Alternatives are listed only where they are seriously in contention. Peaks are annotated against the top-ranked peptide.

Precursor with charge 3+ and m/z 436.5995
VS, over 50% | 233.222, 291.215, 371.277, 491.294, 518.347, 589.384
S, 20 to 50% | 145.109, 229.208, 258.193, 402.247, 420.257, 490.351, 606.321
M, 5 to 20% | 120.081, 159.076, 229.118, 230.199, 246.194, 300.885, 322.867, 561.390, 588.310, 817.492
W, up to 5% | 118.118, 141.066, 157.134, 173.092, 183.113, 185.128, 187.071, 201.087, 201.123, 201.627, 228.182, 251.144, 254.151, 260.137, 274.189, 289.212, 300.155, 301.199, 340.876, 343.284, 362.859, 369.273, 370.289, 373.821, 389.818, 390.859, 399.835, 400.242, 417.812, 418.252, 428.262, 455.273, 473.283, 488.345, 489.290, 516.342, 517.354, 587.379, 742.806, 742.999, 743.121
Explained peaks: 291.215 y1 +K[iTRAQ4plex] | 420.257 y2 +E | 491.294 y3 +A | 606.321 y4 +D | 258.193 b1 +[iTRAQ4plex]-I | 371.277 b2 +L | 518.347 b3 +F | 589.384 b4 +A | 817.492 b6 +LD | 274.189 y1-NH3 | 402.247 y2-H2O | 201.627 y2-H2O^2 | 473.283 y3-H2O | 588.310 y4-H2O | 230.199 a1 | 343.284 a2 | 490.351 a3 | 561.390 a4 | 157.134 internal AL-CO | 159.076 internal DA-CO | 173.092 internal AE-CO | 185.128 internal AL | 187.071 internal DA | 201.087 internal AE | 201.123 internal LD-CO | 229.118 internal LD | 300.155 internal ALD | 120.081 imm. F | 145.109 intact tag
Putative peptide: [iTRAQ4plex]-ILFALDAEK[iTRAQ4plex]
Confidence: 99%
PTMs: an iTRAQ 4-plex tag on the N-terminus and an iTRAQ 4-plex tag on K9
Chemical formula: C56[13C]6H102N12[15N]2O16
Theoretical neutral mass: 1306.7740 Da
Precursor error: +2.0 ppm
Explained intensity: 77%
Bond coverage: 8 of 8
Protein: Dihydroorotate dehydrogenase (quinone) (pyrD, Q5F605)
Protein positions: 8-16
Organism: Neisseria gonorrhoeae
Observed mass: 1306.777 Da

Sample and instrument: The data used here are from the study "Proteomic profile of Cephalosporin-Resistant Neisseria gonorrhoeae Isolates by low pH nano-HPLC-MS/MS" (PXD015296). Sample: Neisseria gonorrhoeae. The sample: material: cells; medium: GC agar; time: 20 h growth; extract: whole-cell lysate, tryptic peptides; itraq channels: reference strain ATCC 49226 (114) and three cephalosporin-resistant clinical isolates (115, 116, 117). The protease used was trypsin. Tandem mass spectra were obtained on Q Exactive.